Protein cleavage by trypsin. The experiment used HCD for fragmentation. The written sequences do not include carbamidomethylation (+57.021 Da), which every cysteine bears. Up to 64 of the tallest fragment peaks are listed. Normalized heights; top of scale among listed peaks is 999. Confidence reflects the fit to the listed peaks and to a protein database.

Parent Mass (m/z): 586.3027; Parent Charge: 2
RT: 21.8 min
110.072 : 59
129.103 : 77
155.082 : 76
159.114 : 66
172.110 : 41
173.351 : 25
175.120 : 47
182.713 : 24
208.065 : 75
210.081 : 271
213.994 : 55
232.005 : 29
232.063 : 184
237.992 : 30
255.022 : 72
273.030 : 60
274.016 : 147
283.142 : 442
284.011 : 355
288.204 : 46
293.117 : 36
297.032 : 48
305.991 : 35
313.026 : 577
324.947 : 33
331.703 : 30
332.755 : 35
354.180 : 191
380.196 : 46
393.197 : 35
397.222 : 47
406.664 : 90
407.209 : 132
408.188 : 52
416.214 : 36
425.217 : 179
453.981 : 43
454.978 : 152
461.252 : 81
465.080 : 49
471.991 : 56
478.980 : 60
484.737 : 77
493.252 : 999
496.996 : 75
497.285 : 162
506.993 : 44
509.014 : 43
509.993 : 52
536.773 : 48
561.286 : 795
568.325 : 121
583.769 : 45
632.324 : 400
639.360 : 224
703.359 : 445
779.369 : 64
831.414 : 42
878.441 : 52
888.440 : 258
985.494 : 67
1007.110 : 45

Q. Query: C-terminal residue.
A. Arginine, written R.

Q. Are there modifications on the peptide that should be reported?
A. Yes - oxidation on M10.

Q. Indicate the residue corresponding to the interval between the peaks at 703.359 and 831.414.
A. They sit 128.055 apart, and that matches glutamine (Q) (residue mass 128.059).

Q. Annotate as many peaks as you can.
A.
* 493.252 = y10²⁺
* 561.286 = y5
* 703.359 = y7
* 283.142 = internal PGQ
* 632.324 = y6
* 888.440 = y9
* 639.360 = y7-CH4SO
* 354.180 = internal PGQA
* 425.217 = internal PGQAA
* 497.285 = y5-CH4SO
* 568.325 = y6-CH4SO
* 461.252 = y10-CH4SO²⁺
* 484.737 = y10-NH3²⁺
* 155.082 = internal PG
* 985.494 = y10
* 159.114 = a2
* 536.773 = y11²⁺
* 175.120 = y1
* 831.414 = y8
* 416.214 = y8²⁺
* 393.197 = y3

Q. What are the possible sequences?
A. VSPGQAAPAM[+15.9949]AR (near certain, 99%)

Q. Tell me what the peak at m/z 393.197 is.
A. The peak at m/z 393.197 comes from y3, that is, the last 3 residues (MAR), charge 1+.

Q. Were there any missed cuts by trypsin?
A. No site was missed.

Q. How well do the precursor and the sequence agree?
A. A theoretical m/z of 586.2980 puts the error at +7.9 ppm.

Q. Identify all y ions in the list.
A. y1, y3, y5, y6, y7, y8, y9, y10 and y11.